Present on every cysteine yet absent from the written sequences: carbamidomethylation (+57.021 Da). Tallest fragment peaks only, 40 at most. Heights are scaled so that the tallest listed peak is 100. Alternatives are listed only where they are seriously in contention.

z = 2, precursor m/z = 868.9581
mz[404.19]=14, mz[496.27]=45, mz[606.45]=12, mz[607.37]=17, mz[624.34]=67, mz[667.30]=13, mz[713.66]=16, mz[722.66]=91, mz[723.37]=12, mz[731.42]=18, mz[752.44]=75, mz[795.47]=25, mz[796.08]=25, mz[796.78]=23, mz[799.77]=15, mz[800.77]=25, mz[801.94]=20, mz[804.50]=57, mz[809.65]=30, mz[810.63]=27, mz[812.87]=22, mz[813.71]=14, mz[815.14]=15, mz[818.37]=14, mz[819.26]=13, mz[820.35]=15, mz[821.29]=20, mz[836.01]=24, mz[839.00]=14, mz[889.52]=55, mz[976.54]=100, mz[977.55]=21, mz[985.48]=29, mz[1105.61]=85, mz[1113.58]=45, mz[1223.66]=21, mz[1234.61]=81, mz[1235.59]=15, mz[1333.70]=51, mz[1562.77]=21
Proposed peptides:
- FKQVEESHKQHLAR: secure, 99%
Modifications: none | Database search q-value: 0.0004 | Protein match: Noelin (Olfm1, O88998) | Location: 136-149 | Protein's organism: Mus musculus | Measured neutral mass: 1735.902 Da | Residues whose order the peaks leave open: H11-A13
Fragment ions:
b_3: 404.19
y_4: 496.27
y_5-NH3: 607.37
y_5: 624.34
y_11++: 667.30
y_12++: 731.42
y_6: 752.44
y_13++: 795.47
y_7: 889.52
y_8: 976.54
y_8 isotope: 977.55
b_8: 985.48
y_9: 1105.61
b_9: 1113.58
b_10-H2O: 1223.66
y_10: 1234.61
y_10 isotope: 1235.59
y_11: 1333.70
b_13: 1562.77

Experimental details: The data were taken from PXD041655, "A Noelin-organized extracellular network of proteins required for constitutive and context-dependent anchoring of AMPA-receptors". Species listed for the study: Mus musculus and Rattus norvegicus. Sample conditions: method: Orbitrap Elite, nanoLC-MS/MS, CID top-10, positive; genotype: wild type; treatment: affinity purification with anti-His-tag antibody. Protein digestion was performed with trypsin. Ion dissociation was performed by CID. Fragment tolerance: 0.5 m/z.